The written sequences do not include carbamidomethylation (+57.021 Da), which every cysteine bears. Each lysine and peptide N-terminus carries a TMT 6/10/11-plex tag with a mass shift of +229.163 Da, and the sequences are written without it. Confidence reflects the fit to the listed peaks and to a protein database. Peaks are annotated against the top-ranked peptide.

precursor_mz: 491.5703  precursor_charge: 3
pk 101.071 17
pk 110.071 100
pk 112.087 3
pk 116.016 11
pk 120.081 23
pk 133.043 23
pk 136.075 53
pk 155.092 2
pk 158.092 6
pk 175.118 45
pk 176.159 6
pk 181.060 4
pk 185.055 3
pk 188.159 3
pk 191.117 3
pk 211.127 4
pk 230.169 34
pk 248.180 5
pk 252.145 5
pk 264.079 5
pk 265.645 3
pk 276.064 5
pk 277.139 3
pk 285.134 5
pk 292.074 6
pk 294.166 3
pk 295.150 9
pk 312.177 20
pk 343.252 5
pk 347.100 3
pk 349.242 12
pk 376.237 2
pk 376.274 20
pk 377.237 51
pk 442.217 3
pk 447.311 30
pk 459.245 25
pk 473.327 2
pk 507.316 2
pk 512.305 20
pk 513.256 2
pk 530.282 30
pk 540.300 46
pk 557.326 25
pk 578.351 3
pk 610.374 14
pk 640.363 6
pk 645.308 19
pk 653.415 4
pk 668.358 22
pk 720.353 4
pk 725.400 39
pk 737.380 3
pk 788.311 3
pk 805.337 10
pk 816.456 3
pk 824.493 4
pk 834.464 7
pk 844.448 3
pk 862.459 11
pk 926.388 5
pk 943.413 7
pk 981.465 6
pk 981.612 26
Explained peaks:
175.118: y1 +R
312.177: y2 +H
459.245: y3 +F
530.282: y4 +A
265.645: y4^2+
645.308: y5 +D
805.337: y6 +C
377.237: b1 +F
540.300: b2 +Y
668.358: b3 +Q
943.413: b5 +CD
158.092: y1-NH3
294.166: y2-H2O
295.150: y2-NH3
442.217: y3-NH3
513.256: y4-NH3
788.311: y6-NH3
926.388: b5-NH3
349.242: a1
512.305: a2
640.363: a3
276.064: internal-CD
285.134: internal-FH
347.100: internal-CDA
101.071: immonium Q
110.071: immonium H
112.087: immonium R-NH3
120.081: immonium F
133.043: immonium C(cam)
136.075: immonium Y
230.169: whole tag
Peptide matches:
1) FYQCDAFHR	99%
Modified residues: only the fixed ones; Chemical formula: C64[13C]4H94N17[15N]O17S; Neutral mass: 1471.689 Da

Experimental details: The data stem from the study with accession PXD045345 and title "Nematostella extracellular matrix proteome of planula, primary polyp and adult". The sample was sourced from Nematostella vectensis. Sample conditions: material: decellularized mesoglea (extracellular matrix). Enzymatic digestion was performed using trypsin. Data acquired on Q Exactive.